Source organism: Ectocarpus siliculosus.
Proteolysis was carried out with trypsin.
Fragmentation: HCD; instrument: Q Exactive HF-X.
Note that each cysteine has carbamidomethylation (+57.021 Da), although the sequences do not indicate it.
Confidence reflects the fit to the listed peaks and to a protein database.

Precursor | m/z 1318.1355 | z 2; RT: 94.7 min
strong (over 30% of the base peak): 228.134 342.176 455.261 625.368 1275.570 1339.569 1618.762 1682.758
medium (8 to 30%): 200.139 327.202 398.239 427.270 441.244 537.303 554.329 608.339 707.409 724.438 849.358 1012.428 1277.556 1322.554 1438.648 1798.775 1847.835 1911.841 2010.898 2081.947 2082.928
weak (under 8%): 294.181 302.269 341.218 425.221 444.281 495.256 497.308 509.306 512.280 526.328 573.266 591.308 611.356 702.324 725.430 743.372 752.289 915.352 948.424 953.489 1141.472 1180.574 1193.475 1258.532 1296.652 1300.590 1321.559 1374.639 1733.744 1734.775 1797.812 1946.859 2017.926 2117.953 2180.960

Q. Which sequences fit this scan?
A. NINIVAVNDPFVPTEYM(ox)NYMFK
Reliability: firm
Next best: none

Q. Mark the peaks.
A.
a2: 200.139
b2: 228.134
y2: 294.181
int. NIV: 327.202
int. INI: 341.218
b3: 342.176
int. NIVA: 398.239
y3: 425.221
b4: 455.261
b5-NH3: 537.303
b5: 554.329
b6-NH3: 608.339
b6: 625.368
y5: 702.324
b7-NH3: 707.409
b7: 724.438
int. PTEYM(ox)N: 752.289
y6: 849.358
y7-CH4SO: 948.424
y7: 1012.428
y8: 1141.472
y10-CH4SO: 1275.570
y10-H2O: 1321.559
y10-NH3: 1322.554
y10: 1339.569
y11-CH4SO: 1374.639
y11: 1438.648
y13-CH4SO: 1618.762
y13: 1682.758
y15-CH4SO: 1847.835
y15: 1911.841
y16: 2010.898
y17-CH4SO: 2017.926
y17: 2081.947